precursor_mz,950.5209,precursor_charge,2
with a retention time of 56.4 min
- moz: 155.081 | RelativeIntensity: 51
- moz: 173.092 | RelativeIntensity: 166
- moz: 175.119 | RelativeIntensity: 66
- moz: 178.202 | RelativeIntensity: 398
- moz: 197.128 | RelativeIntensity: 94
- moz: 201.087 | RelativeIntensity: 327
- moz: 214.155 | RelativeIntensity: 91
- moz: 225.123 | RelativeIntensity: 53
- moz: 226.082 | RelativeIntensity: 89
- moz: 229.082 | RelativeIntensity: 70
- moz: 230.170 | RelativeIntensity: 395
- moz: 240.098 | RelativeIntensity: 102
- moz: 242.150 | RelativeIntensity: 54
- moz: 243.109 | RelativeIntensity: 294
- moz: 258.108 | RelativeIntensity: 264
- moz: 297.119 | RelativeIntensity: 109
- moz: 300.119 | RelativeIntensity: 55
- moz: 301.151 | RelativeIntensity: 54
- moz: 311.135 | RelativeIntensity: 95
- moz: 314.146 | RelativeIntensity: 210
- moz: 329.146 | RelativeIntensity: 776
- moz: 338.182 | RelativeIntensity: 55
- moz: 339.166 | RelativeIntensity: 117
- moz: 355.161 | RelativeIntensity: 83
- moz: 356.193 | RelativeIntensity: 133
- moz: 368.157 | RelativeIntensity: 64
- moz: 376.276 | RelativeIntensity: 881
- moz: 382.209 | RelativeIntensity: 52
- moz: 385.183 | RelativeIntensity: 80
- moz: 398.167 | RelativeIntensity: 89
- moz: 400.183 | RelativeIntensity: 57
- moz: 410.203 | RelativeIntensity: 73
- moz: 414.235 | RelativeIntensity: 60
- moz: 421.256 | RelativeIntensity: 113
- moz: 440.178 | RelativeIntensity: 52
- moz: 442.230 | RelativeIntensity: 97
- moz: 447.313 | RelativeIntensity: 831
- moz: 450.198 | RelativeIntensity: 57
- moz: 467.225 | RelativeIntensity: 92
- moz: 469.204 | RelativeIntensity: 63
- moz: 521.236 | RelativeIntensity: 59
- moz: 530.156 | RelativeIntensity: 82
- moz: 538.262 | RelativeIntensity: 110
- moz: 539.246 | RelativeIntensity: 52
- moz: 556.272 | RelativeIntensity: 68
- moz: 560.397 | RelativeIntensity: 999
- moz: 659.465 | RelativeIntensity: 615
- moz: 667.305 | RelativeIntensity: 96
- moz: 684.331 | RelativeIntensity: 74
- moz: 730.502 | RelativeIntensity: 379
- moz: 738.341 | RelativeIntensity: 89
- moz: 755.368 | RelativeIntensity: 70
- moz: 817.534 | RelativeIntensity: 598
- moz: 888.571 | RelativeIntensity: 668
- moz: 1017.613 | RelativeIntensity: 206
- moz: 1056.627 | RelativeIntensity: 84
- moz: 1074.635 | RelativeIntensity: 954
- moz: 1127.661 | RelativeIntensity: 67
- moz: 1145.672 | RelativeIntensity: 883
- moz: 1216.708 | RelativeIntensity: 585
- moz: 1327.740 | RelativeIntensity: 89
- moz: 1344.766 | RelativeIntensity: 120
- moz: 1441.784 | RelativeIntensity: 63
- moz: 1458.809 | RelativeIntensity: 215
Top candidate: AEQINQAAGEASAVLAK[TMT6plex]
Conf.: 99%
Could also be: none found
Mods: a TMT 6/10/11-plex tag on K17
Formula: C78[13C]4H139N22[15N]O28
Calculated monoisotopic mass: 1899.0264 Da
Share of listed intensity explained: 85%
Bonds covered: 15 of 16
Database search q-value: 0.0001
Neutral mass: 1899.027 Da
Residues whose order the peaks leave open: A1-E2
Peak labels: 376.276 [y1]; 447.313 [y2]; 560.397 [y3]; 659.465 [y4]; 730.502 [y5]; 817.534 [y6]; 888.571 [y7]; 1017.613 [y8]; 1074.635 [y9]; 1145.672 [y10]; 1216.708 [y11]; 1344.766 [y12]; 1458.809 [y13]; 201.087 [b2]; 329.146 [b3]; 442.230 [b4]; 556.272 [b5]; 684.331 [b6]; 755.368 [b7]; 1056.627 [y9-H2O]; 1127.661 [y10-H2O]; 1327.740 [y12-NH3]; 1441.784 [y13-NH3]; 311.135 [b3-H2O]; 538.262 [b5-H2O]; 539.246 [b5-NH3]; 667.305 [b6-NH3]; 738.341 [b7-NH3]; 173.092 [a2]; 301.151 [a3]; 414.235 [a4]; 214.155 [int QI-CO]; 240.098 [int EQ-H2O]; 242.150 [int QI]; 243.109 [int NQ]; 258.108 [int EQ]; 314.146 [int NQA]; 356.193 [int QIN]; 385.183 [int NQAA]; 230.170 [cleaved tag]

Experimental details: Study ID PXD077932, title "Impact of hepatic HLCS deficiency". The sample was prepared from Mus musculus. Sample conditions: run type: fraction series; material: liver; genotype: Hlcs floxed; time: 24 h fasted; tmt mix: eGFP-injected control and iCre-injected Hlcs liver knockout; fraction: 19. The proteins underwent trypsin digestion. Instrument: Orbitrap Fusion Lumos; fragmentation: HCD.